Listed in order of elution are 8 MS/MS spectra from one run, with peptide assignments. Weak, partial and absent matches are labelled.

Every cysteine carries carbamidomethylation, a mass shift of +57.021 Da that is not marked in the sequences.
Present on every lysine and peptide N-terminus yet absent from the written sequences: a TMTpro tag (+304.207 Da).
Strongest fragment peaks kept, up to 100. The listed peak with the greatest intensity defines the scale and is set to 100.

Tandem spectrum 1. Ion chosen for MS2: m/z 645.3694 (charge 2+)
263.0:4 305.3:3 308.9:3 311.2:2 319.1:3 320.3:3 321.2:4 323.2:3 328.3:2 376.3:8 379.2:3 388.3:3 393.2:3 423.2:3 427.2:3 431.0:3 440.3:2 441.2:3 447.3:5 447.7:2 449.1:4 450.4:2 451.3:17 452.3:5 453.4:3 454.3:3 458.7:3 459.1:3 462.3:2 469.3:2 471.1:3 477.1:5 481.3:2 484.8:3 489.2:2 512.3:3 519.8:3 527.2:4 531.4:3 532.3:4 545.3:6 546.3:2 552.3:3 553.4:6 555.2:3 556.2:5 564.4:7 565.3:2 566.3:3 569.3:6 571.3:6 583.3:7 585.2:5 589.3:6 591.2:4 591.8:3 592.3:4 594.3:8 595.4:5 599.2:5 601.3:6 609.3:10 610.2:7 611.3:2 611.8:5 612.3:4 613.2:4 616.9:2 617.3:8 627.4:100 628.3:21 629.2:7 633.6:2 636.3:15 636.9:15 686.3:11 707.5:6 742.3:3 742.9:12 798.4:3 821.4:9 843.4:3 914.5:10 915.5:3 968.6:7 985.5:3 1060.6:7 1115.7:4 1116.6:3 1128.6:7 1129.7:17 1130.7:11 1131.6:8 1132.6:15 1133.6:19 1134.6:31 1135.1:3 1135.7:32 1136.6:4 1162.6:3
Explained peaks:
y3+	469.3
y4+	583.3
y6+	843.4
y7+	914.5
b1+	376.3
b2+	447.3
b3+	594.3
b4+	707.5
b5+	821.4
b6+	968.6
b7+	1115.7
y3-H2O+	451.3
p-H2O++	636.3
y7+ 13C	915.5
Candidate sequences:
- AAFLNFFR	90%
PTMs: only the fixed ones; Precursor error: -0.8 ppm; Cleavages seen: 7 of 7; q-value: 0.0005; From protein: Alanine--tRNA ligase, mitochondrial (AARS2, Q5JTZ9)

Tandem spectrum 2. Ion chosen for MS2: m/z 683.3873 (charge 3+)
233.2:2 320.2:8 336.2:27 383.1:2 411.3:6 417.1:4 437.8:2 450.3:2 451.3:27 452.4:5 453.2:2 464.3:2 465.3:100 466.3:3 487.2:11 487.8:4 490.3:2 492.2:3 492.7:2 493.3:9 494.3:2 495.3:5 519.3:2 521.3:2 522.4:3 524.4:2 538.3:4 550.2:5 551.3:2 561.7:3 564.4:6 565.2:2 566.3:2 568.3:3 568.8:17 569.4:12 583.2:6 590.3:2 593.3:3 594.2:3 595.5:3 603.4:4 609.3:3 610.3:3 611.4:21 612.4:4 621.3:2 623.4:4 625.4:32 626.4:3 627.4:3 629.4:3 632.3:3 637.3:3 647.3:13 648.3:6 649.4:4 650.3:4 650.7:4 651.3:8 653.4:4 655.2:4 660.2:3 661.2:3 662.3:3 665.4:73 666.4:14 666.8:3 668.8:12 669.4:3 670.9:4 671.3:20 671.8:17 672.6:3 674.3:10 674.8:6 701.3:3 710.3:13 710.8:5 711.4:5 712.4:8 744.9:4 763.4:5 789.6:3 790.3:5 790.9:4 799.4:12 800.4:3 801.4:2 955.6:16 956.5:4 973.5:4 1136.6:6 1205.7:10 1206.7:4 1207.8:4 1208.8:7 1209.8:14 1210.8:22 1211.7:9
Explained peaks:
y1+	451.3
y2+	611.4
y3+	712.4
y4+	799.4
b7+	973.5
b7++	487.2
b8+	1136.6
b8++	568.8
b9++	625.4
b10++	668.8
b7-H2O+	955.6
b11-H2O++	710.3
y1+ 13C	452.4
y2+ 13C	612.4
y4+ 13C	800.4
b7-H2O+ 13C	956.5
Candidate sequences:
- ALGWAAVYLSTCK	90%
PTMs: only the fixed ones; Precursor error: -1.0 ppm; Cleavages seen: 6 of 12; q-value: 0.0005; From protein: Tapasin (TAPBP, O15533)

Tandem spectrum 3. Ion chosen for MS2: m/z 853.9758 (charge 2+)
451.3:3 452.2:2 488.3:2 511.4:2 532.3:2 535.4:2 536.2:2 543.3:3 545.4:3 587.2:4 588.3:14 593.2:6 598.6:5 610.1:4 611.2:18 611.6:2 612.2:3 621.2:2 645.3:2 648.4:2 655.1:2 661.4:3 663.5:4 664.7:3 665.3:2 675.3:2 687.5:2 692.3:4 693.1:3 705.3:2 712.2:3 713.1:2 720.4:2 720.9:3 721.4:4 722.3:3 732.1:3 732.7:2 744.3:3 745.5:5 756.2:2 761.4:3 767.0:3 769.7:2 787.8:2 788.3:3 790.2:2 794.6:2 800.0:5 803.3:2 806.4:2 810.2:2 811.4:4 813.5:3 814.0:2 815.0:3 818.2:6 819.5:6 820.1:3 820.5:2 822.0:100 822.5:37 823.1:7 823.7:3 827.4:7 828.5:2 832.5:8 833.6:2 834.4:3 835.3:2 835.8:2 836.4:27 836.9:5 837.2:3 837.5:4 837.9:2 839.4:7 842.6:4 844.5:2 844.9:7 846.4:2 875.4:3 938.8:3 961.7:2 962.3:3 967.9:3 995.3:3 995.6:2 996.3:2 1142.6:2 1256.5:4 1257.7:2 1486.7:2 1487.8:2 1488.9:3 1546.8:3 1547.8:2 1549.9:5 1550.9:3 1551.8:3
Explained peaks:
y1+	451.3
y3+	745.5
y4+	832.5
y5+	995.6
y6+	1142.6
b4+	875.4
b7+	1256.5
y4+ 13C	833.6
b7+ 13C	1257.7
Candidate sequences:
- M[+15.9949]LFYSFFK	90%
PTMs: oxidation on M1; Precursor error: -1.7 ppm; Cleavages seen: 5 of 7; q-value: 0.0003; From protein: U6 snRNA-associated Sm-like protein LSm2 (LSM2, Q9Y333)

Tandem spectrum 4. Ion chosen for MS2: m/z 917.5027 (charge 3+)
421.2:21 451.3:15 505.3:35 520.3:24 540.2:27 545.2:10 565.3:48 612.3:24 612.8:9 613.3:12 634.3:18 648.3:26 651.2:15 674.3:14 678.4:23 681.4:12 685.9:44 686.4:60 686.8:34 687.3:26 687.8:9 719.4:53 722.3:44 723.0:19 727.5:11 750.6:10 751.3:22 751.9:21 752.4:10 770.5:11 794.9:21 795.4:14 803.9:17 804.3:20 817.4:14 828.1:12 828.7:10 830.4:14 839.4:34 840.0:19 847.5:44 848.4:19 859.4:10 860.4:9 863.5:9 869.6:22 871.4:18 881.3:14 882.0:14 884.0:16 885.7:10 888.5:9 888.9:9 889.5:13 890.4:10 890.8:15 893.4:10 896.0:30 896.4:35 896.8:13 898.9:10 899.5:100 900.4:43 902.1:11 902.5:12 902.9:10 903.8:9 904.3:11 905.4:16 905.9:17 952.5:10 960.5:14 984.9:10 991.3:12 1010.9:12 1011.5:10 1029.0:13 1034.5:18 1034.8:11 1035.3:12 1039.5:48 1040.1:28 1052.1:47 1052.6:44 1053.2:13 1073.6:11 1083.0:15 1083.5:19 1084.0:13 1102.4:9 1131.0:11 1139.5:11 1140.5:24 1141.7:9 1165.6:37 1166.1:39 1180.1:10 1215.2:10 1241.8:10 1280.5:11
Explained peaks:
y3+	421.2
y4+	520.3
y5+	648.3
y6+	719.4
y7+	847.5
y8+	960.5
y9+	1073.6
b6+	1034.5
b10++	722.3
b12++	839.4
b13++	896.4
b14++	952.5
b16++	1052.1
b18++	1166.1
b19++	1215.2
b5-H2O+	902.5
y7+ 13C	848.4
Candidate sequences:
- NM[+15.9949]LLQNPQLAYALLQAQVVM[+15.9949]R	90%
PTMs: oxidation on M2 and oxidation on M20; Precursor error: -2.9 ppm; Cleavages seen: 10 of 20; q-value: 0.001

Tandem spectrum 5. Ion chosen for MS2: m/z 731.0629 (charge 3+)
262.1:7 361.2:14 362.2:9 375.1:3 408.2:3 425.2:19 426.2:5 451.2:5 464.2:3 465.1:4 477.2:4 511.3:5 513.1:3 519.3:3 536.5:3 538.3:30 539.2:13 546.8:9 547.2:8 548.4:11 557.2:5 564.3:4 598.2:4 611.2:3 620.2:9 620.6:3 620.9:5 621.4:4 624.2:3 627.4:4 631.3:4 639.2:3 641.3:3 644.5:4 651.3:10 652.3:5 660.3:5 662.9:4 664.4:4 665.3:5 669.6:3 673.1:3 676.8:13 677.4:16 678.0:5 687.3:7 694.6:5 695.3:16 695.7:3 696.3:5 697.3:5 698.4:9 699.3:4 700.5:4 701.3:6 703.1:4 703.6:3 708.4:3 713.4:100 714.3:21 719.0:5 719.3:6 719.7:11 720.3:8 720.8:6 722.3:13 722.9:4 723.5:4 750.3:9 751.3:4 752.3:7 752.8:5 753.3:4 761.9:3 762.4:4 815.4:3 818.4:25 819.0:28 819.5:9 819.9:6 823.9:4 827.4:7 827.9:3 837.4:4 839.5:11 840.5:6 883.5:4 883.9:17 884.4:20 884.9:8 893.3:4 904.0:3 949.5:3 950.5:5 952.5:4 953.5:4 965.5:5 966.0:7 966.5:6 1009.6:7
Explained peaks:
y2+	262.1
y3+	425.2
y4+	538.3
y5+	651.3
y6+	752.3
y7+	839.5
y8+	952.5
y13++	713.4
b6+	837.4
b7+	950.5
b9++	546.8
b10++	620.2
b11++	676.8
b12++	720.3
b15++	884.4
b14-H2O++	818.4
y3+ 13C	426.2
y4+ 13C	539.2
y5+ 13C	652.3
y7+ 13C	840.5
Candidate sequences:
- AMTTGAIAAM[+15.9949]LSTILYSR	98%
PTMs: oxidation on M10; Precursor error: -2.0 ppm; Cleavages seen: 11 of 17; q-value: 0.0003; From protein: Proteasome subunit beta type-1 (PSMB1, P20618)

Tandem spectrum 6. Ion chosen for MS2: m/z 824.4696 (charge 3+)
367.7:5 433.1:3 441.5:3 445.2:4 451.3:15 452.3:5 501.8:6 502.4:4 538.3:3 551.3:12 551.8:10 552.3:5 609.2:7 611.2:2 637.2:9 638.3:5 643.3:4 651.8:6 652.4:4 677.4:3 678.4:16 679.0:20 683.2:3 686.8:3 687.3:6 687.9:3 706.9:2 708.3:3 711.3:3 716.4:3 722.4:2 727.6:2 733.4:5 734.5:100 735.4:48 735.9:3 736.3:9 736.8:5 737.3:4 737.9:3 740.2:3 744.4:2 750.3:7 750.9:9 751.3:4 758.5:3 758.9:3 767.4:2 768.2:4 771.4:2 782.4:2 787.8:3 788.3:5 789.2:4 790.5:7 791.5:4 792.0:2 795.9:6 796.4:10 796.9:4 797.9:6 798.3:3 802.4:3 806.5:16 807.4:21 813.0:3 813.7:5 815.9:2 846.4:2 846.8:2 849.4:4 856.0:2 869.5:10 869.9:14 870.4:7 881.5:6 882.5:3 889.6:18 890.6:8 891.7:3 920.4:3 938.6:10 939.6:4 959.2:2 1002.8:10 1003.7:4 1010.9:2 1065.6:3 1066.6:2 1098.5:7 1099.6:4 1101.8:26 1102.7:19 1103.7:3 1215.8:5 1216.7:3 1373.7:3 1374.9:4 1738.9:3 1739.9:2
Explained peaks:
y1+	451.3
y2+	637.2
y3+	734.5
y4+	881.5
y5+	938.6
y6+	1098.5
y11++	792.0
b4+	677.4
b5+	790.5
b6+	889.6
b8+	1101.8
b8++	551.3
b9+	1215.8
b11+	1373.7
b12++	767.4
b13++	796.4
b14++	869.9
y3-H2O+	716.4
b11-H2O++	678.4
b7+ or b16-NH3++	1002.8
y1+ 13C	452.3
b5+ 13C	791.5
y4+ 13C	882.5
b6+ 13C	890.6
y5+ 13C	939.6
y6+ 13C	1099.6
b8+ 13C	1102.7
b9+ 13C	1216.7
Candidate sequences:
- GLTTLVLVNSACGFPWK	99%
PTMs: only the fixed ones; Precursor error: -1.4 ppm; Cleavages seen: 11 of 16; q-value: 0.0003; From protein: Constitutive coactivator of peroxisome proliferator-activated receptor gamma (FAM120B, Q96EK7)

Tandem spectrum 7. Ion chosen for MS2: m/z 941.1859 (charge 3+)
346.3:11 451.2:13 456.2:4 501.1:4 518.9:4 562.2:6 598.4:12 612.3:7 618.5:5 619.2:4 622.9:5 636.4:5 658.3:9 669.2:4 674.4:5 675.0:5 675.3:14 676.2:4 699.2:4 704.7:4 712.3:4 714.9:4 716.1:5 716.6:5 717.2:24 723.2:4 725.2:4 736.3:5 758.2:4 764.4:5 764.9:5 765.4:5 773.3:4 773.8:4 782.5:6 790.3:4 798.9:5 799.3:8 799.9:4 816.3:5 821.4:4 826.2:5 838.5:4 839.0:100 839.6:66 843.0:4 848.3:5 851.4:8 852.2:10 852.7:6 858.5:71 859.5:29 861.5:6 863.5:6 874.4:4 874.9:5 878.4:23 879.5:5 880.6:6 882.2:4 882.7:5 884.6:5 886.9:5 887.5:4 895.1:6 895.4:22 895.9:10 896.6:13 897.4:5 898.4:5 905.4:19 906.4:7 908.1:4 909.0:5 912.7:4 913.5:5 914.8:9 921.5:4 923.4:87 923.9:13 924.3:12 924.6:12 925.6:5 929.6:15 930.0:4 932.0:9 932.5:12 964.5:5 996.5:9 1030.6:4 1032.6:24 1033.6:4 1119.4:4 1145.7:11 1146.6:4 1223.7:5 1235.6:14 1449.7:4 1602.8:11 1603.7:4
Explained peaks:
y1+	451.2
y2+	598.4
y4+	858.5
y6+	1032.6
y7+	1145.7
y13++	923.9
b4+	764.4
b5+	878.4
b8+	1235.6
b9++	675.3
b10+	1449.7
b11++	782.5
b12++	839.0
b13++	895.4
b5-NH3+	861.5
y4+ 13C	859.5
b5+ 13C	879.5
y6+ 13C	1033.6
y7+ 13C	1146.6
Candidate sequences:
- TMNLNPM[+15.9949]ILTNILSSPYFK	98%
PTMs: oxidation on M7; Precursor error: -2.0 ppm; Cleavages seen: 12 of 18; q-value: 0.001; From protein: Pre-mRNA-splicing factor 38B (PRPF38B, Q5VTL8)

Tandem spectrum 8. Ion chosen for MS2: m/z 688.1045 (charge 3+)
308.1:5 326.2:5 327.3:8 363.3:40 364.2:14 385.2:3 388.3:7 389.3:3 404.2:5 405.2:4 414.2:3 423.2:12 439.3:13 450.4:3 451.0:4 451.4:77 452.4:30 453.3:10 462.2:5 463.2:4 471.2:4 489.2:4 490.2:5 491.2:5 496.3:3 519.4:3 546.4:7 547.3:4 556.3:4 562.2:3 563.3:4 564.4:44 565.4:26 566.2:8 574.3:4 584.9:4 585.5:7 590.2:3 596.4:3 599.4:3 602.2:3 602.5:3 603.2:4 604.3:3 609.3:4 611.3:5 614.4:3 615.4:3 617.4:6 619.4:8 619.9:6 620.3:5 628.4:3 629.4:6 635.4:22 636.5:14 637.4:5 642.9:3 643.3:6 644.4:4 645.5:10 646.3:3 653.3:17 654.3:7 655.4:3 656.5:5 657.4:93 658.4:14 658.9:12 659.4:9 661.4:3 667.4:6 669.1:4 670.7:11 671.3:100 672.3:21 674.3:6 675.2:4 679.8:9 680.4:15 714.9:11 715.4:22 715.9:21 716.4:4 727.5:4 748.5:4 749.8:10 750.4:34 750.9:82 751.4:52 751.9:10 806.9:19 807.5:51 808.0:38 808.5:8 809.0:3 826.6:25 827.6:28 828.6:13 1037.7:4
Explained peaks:
y1+	451.4
y2+	564.4
y3+	635.4
y4+	748.5
b1+	404.2
b3+	614.4
b4+	727.5
b5+	826.6
b10++	714.9
b11++	750.4
b12++	806.9
y1+ 13C	452.4
Candidate sequences:
- VPIIVPIM[+15.9949]MLAIK	50%
- VPIIVPIMM[+15.9949]LAIK	40%
Localization is not certain.

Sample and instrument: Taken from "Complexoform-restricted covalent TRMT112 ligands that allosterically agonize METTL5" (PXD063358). Sample source (organism): Homo sapiens. Experimental condition: strain: Ramos; material: cells; extract: streptavidin enrichment of probe-labelled proteins (protein-directed ABPP); method: TMT multiplex, MS3, Orbitrap; multiplexed conditions: DMSO or competitors FWG-1A, FWG-1B, FWG-2A, FWG-2B (50 µM, 3 h) followed by alkyne probes FWG-3A, FWG-3B, FWG-4A, FWG-4B (10 µM, 1 h); fraction: 03. The sample was digested using trypsin. Note that fragmentation was by CID. Fragments were measured at unit resolution, so match them within 0.5 m/z.